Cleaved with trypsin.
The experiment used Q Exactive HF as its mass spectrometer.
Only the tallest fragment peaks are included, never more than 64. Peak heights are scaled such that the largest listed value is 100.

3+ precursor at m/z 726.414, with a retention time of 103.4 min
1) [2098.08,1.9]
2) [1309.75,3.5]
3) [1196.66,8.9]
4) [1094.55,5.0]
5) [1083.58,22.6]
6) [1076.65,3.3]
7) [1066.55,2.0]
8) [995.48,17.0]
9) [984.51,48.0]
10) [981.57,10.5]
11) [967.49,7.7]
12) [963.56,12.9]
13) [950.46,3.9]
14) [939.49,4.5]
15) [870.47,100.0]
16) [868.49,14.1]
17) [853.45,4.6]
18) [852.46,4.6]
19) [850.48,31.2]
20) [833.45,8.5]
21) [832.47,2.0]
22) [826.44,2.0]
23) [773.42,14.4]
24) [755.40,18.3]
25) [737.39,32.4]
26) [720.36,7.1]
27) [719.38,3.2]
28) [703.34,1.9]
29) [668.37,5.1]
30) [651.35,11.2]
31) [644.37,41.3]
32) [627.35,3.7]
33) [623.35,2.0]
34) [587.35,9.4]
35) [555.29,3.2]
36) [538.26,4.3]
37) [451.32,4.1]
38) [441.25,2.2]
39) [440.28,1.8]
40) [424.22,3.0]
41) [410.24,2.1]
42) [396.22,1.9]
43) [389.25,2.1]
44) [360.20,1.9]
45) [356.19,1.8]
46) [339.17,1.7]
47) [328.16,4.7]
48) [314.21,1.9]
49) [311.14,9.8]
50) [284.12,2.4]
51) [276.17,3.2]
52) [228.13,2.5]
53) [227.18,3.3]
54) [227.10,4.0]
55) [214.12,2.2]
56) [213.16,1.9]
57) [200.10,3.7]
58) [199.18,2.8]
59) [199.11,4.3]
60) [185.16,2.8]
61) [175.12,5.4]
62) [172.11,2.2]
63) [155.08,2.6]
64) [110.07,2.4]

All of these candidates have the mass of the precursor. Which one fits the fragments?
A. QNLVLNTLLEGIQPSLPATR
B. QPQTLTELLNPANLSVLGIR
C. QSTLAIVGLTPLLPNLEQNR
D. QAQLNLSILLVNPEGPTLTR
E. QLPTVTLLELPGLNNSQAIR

The peptide is QAQLNLSILLVNPEGPTLTR (D). Matched b and y ions: 4 for A, 1 for B, 2 for C, 19 for D and 1 for E.

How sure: 99%
Assignments:
155.08 → int GP
172.11 → a(2)
175.12 → y(1)
185.16 → int LV-CO
199.11 → int PT
199.18 → int IL-CO
200.10 → b(2)
213.16 → int LV
214.12 → int VN
227.10 → int PE
227.18 → int IL
228.13 → int LN
276.17 → y(2)
284.12 → int PEG
311.14 → b(3)-NH3
314.21 → int LSI
328.16 → b(3)
356.19 → int QLN
389.25 → y(3)
424.22 → b(4)-NH3
440.28 → int LLVN
441.25 → b(4)
538.26 → b(5)-NH3
555.29 → b(5)
587.35 → y(5)
627.35 → y(6)-NH3
644.37 → y(6)
651.35 → b(6)-NH3
668.37 → b(6)
737.39 → b(7)-H2O
755.40 → b(7)
773.42 → y(7)
850.48 → b(8)-H2O
852.46 → y(8)-H2O
853.45 → y(8)-NH3
868.49 → b(8)
870.47 → y(8)
963.56 → b(9)-H2O
967.49 → y(9)-NH3
981.57 → b(9)
984.51 → y(9)
1066.55 → y(10)-NH3
1076.65 → b(10)-H2O
1083.58 → y(10)
1196.66 → y(11)
1309.75 → y(12)